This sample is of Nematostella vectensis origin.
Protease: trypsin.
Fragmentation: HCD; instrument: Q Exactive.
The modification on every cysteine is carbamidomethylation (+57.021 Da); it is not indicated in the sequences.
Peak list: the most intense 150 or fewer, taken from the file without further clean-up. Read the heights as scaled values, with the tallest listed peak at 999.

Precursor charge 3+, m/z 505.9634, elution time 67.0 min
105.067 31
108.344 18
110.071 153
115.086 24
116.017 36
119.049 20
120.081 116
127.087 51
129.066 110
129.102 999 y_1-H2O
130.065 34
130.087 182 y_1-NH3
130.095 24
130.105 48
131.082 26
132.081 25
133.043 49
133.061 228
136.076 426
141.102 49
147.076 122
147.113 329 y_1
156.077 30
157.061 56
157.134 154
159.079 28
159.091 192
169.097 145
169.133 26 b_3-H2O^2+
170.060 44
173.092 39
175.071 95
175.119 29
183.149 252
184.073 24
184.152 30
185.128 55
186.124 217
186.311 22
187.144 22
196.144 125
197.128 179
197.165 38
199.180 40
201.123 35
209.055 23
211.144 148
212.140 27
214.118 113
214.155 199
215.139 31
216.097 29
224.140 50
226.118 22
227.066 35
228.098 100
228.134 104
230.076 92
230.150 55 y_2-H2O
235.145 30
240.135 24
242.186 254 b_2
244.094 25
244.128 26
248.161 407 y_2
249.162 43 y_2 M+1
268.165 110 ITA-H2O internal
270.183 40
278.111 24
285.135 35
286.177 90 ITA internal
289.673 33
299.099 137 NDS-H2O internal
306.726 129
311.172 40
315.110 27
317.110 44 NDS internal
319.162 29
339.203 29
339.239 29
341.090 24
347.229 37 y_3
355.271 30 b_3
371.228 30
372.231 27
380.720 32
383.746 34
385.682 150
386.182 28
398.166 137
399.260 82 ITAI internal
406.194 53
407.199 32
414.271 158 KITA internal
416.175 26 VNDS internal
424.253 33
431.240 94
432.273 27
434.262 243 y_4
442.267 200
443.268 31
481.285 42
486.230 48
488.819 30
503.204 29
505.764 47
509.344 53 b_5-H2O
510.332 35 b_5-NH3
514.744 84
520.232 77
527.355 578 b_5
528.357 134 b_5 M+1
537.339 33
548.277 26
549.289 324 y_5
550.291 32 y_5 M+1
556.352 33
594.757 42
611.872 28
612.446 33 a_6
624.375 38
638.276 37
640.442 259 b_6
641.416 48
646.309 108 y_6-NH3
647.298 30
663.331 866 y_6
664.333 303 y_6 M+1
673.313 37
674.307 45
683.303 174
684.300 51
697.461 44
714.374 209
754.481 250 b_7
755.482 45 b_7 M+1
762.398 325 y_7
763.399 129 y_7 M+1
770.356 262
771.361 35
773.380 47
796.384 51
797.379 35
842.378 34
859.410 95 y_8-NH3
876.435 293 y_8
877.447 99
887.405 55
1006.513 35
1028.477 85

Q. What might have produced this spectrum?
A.
- LKITAINVNDSVTK (prob. 0.99)

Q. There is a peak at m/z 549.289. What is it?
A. m/z 549.289 corresponds to y_5, i.e. the last 5 residues (DSVTK), charge 1+.

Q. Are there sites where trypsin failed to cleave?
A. Total missed: 1 (after K2).

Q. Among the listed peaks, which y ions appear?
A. y1, y2, y3, y4, y5, y6, y7 and y8.

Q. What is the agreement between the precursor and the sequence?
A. The m/z calculates to 505.9629, so the error is +1.0 ppm.